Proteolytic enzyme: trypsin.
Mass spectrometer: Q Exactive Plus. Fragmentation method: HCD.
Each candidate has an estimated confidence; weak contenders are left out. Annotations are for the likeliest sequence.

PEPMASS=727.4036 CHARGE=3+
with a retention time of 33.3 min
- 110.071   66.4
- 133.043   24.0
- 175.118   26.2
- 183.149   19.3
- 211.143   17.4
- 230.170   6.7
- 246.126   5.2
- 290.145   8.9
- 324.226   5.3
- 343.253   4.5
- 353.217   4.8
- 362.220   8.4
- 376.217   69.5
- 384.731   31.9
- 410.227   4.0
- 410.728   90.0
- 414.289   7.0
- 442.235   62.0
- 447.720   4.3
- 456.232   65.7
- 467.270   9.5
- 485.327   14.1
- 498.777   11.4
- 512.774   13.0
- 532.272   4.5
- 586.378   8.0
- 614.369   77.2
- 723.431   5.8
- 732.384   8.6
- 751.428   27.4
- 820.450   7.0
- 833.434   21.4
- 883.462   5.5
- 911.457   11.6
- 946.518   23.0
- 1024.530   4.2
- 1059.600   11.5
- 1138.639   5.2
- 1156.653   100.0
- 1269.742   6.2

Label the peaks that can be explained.
1156.653  y10
614.369  b4
376.217  b5^2
110.071  Imm-H
456.232  b6^2
751.428  b5
175.118  y1
133.043  Imm-C(cam)
946.518  y8
833.434  y7
183.149  internal IP-CO
211.143  internal IP
485.327  b3
512.774  b7^2
911.457  b6
1059.600  y9
290.145  y2
732.384  y6
586.378  a4
414.289  b2
230.170  whole tag
1269.742  y11
723.431  a5
883.462  a6
324.226  internal IPL
1138.639  y10-H2O
343.253  b1
532.272  y4

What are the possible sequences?
1. [TMT6plex]-IAAEHC[Carbamidomethyl]IPLLTSLLEDR	99%

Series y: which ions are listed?
y1, y2, y4, y6, y7, y8, y9, y10 and y11.

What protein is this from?
Exportin-4 (XPO4, Q5ZMR9), residues 490 to 506.

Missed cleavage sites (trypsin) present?
Missed cleavages: none.

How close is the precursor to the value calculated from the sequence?
Taking 727.4031 as the calculated m/z, the error equals +0.7 ppm.